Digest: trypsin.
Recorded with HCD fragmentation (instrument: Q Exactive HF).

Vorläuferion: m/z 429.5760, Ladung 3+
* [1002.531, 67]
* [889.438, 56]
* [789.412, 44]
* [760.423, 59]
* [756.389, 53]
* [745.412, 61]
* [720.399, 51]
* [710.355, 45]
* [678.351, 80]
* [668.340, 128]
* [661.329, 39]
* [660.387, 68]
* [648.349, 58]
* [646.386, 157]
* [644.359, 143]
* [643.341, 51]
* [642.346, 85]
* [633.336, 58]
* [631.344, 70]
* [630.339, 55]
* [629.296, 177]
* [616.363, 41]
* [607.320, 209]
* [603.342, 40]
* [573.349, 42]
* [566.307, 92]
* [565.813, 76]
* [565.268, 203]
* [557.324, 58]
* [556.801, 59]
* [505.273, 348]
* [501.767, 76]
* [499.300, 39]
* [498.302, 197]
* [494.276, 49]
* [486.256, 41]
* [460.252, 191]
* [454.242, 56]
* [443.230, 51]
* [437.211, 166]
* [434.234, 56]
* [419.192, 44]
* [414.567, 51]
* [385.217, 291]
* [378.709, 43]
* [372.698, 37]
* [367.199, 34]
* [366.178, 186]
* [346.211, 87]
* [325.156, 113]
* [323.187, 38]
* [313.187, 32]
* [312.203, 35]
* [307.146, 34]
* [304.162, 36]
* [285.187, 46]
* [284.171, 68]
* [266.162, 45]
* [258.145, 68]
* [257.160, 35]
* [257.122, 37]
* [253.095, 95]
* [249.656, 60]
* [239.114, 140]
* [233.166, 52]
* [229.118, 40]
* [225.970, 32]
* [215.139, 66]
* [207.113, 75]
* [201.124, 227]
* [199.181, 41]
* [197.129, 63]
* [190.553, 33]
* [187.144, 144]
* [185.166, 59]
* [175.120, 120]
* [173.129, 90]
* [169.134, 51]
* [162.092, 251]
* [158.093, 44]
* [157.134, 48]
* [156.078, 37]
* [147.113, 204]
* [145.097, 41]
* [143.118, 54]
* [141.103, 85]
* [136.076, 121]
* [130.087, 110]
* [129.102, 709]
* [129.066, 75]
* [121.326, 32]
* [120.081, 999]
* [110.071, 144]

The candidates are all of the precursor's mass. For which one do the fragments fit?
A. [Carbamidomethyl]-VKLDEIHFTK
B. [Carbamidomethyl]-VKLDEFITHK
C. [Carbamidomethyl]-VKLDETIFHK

Answer: B ([Carbamidomethyl]-VKLDEFITHK). Matching the b and y ions to the spectrum gives 9 for A, 14 for B and 10 for C.

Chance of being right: 85%
Peak assignments:
y1 147.113
y2 284.171
y3 385.217
y4 498.302
y4++ 249.656
y5++ 323.187
y7 889.438
y8 1002.531
y8++ 501.767
y9++ 565.813
b2 285.187
b4++ 257.160
b5 642.346
b6 789.412
y1-NH3 130.087
y2-H2O 266.162
y6-H2O++ 378.709
y9-H2O++ 556.801
a1 129.102
internal KLDE 486.256
Imm-H 110.071
Imm-F 120.081